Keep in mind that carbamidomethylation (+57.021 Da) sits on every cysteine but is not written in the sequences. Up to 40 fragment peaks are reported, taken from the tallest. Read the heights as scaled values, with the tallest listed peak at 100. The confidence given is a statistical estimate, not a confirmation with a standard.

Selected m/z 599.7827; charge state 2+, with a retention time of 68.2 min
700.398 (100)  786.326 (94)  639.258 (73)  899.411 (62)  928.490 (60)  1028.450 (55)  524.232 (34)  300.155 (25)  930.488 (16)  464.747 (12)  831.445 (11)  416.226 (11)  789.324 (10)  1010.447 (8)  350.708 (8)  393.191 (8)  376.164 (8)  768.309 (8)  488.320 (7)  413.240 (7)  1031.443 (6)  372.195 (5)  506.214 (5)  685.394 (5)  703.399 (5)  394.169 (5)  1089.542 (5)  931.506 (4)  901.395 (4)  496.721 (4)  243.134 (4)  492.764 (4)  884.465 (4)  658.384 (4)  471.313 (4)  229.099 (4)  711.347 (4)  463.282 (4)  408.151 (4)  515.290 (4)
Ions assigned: 393.191: y3 +MSR, 524.232: y4 +M, 639.258: y5 +D, 786.326: y6 +F, 899.411: y7 +L, 1028.450: y8 +E, 300.155: b3 +AVE, 413.240: b4 +L, 376.164: y3-NH3, 1010.447: y8-H2O, 243.134: EL internal
Rank 1: AVELFDMMSR
Match confidence: 99%
Calculated monoisotopic mass: 1197.5522 Da | Mass error: -1.1 ppm | Explained intensity: 54% | Precursor neutral mass: 1197.551 Da | Order not shown by the fragments: A1-V2, M8-R10

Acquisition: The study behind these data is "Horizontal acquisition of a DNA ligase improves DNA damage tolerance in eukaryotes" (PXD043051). Sample: Adineta vaga. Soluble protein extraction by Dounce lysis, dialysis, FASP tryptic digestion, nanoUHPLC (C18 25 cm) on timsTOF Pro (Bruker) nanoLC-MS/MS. Experimental condition: material: whole animal soluble protein extract. Peptides were generated by digestion with trypsin. Instrument for these spectra: timsTOF Pro.